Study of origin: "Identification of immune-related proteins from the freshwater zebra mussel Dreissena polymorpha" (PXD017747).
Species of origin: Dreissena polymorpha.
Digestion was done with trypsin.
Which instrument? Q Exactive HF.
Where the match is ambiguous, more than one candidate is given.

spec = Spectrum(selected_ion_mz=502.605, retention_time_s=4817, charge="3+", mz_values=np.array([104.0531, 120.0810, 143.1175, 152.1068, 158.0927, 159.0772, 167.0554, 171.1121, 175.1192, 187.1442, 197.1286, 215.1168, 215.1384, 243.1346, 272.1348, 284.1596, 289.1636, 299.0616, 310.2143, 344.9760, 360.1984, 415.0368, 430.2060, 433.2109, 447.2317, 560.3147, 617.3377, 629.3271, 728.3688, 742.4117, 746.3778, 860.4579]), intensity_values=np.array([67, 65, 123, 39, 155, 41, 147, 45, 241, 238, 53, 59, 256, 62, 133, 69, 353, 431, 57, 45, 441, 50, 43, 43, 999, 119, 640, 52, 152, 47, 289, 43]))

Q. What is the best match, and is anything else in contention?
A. LTLSTMLEGLSAGGR (0.99)

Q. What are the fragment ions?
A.
y1	175.1192
y3	289.1636
y4	360.1984
y5	447.2317
y6	560.3147
y7	617.3377
y8	746.3778
b2	215.1384
y1-NH3	158.0927
y2-NH3	215.1168
y3-NH3	272.1348
y5-NH3	430.2060
y8-H2O	728.3688
b2-H2O	197.1286
b3-H2O	310.2143
b6-H2O	629.3271
b7-H2O	742.4117
a2	187.1442
int. GL-CO	143.1175
int. SA	159.0772
int. GL	171.1121
int. LE	243.1346
int. LSTM	433.2109
immonium M	104.0531

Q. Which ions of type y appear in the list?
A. y1, y3, y4, y5, y6, y7 and y8.

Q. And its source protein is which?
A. Voltage-dependent anion-selective channel protein 2 (DPMN_181893, A0A9D4DEK2), residues 256 to 270.